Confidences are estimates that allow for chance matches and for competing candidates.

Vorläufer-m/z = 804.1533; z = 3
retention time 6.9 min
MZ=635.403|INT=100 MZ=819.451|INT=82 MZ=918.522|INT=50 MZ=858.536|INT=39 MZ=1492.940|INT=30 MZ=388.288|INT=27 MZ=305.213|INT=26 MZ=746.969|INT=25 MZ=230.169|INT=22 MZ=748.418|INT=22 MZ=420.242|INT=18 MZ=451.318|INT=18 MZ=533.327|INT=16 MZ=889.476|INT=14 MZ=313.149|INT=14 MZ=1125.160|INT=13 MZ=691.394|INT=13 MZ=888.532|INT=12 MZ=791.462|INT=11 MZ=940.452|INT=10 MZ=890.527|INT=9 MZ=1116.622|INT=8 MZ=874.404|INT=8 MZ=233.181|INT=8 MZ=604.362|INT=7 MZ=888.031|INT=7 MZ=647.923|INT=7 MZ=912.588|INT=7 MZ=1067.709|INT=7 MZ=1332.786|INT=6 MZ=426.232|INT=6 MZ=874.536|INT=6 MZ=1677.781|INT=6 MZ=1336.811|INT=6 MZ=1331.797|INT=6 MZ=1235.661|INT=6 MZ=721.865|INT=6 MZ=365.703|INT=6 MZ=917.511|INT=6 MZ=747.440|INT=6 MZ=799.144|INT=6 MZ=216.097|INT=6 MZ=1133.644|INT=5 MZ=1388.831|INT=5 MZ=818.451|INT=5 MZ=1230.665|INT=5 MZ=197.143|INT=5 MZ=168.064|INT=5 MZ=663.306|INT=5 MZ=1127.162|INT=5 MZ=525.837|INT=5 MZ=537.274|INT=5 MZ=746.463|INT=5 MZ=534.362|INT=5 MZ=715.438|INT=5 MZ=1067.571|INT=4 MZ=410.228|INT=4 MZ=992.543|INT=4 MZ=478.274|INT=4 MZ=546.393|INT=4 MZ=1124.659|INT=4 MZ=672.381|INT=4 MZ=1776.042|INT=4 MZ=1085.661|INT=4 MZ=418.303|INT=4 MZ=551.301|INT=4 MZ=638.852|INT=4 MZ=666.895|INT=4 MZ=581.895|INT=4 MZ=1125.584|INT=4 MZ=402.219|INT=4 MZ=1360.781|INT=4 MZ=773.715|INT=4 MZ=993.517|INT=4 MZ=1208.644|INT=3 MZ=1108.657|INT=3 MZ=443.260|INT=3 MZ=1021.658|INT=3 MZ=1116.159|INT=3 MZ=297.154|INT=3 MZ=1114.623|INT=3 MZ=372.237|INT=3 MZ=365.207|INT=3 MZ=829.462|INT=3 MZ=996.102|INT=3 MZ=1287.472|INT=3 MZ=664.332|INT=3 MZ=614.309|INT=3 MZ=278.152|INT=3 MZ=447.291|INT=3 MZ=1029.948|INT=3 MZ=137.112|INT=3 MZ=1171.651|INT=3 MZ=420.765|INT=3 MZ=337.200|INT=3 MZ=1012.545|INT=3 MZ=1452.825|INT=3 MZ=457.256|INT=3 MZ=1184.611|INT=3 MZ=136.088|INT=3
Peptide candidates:
#1 [+304.2071]-DLASGAVPTNLK[+304.2071]PSK[+304.2071]: 99%
Mods: a TMTpro tag on the N-terminus, a TMTpro tag on K12 and a TMTpro tag on K15; Elemental formula: C89[13C]21H187N21[15N]6O31; Mass error: -1.3 ppm; Share of listed intensity explained: 60%; Cleavages seen: 12 of 14; Source protein: Microtubule-associated protein 1A (MAP1A, P78559); Residues: 298-312; Neutral mass: 2409.438 Da; Stretches of unproven order: P8-T9, P13-S14
Assignments: y3 = 635.403, b6 = 819.451, b7 = 918.522, int. PTNLK[+304.2071] = 858.536, y8 = 1492.940, whole tag = 305.213, y8^2+ = 746.969, b5 = 748.418, b1 = 420.242, y1 = 451.318, b2 = 533.327, int. PTN = 313.149, b4 = 691.394, b12^2+ = 888.532, a6 = 791.462, a7 = 890.527, b9 = 1116.622, b3 = 604.362, y6^2+ = 647.923, y4 = 1067.709, int. PTNL = 426.232, int. TN = 216.097, b10 = 1230.665, y4-NH3^2+ = 525.837, y4^2+ = 534.362, int. LK[+304.2071] = 546.393, b12 = 1776.042, y5-H2O^2+ = 581.895, y14^2+ = 996.102

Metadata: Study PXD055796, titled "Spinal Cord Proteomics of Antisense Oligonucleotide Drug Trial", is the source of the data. Organism of origin: Homo sapiens. Cleavage enzyme: trypsin. Spectra were recorded on Orbitrap Astral using HCD fragmentation.